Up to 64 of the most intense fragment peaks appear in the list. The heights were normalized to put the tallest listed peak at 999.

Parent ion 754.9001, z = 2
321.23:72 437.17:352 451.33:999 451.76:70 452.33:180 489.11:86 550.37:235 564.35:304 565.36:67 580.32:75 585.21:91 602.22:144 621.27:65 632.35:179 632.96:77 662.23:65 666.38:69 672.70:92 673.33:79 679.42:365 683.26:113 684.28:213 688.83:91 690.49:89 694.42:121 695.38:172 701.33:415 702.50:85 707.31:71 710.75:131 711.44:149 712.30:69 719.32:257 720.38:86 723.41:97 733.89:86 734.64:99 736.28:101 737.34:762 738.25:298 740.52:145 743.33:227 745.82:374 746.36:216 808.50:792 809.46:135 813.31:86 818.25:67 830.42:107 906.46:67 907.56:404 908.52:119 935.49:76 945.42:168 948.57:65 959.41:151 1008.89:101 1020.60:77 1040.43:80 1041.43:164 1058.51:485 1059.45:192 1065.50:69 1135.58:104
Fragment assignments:
451.33,y1
564.35,y2
679.42,y3
808.50,y4
907.56,y5
1020.60,y6
1135.58,y7
632.35,y8++
489.11,b4
602.22,b5
701.33,b6
830.42,b7
945.42,b8
1058.51,b9
585.21,b5-NH3
683.26,b6-H2O
684.28,b6-NH3
813.31,b7-NH3
1040.43,b9-H2O
1041.43,b9-NH3
673.33,a6
745.82,parent-H2O++
565.36,y2 isotope
702.50,b6 isotope
809.46,y4 isotope
908.52,y5 isotope
1059.45,b9 isotope
Candidates:
1) NMQDLVEDLK[TMTpro] (almost certain)
Chemical formula: C58[13C]7H110N14[15N]2O22S; Theoretical neutral mass: 1507.7877 Da; Precursor error: -1.3 ppm; Explained intensity: 55%; Bond coverage: 8 of 9; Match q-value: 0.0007

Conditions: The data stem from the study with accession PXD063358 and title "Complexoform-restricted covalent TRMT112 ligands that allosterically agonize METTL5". Taxonomy: Homo sapiens. Experimental condition: strain: Ramos; material: cells; extract: streptavidin enrichment of probe-labelled proteins (protein-directed ABPP); method: TMT multiplex, MS3, Orbitrap; multiplexed conditions: DMSO or competitors FWG-1A, FWG-1B, FWG-2A, FWG-2B (50 µM, 3 h) followed by alkyne probes FWG-3A, FWG-3B, FWG-4A, FWG-4B (10 µM, 1 h); fraction: 04. Digestion: trypsin. The data were collected using CID fragmentation. Fragment m/z values are accurate only to about 0.5.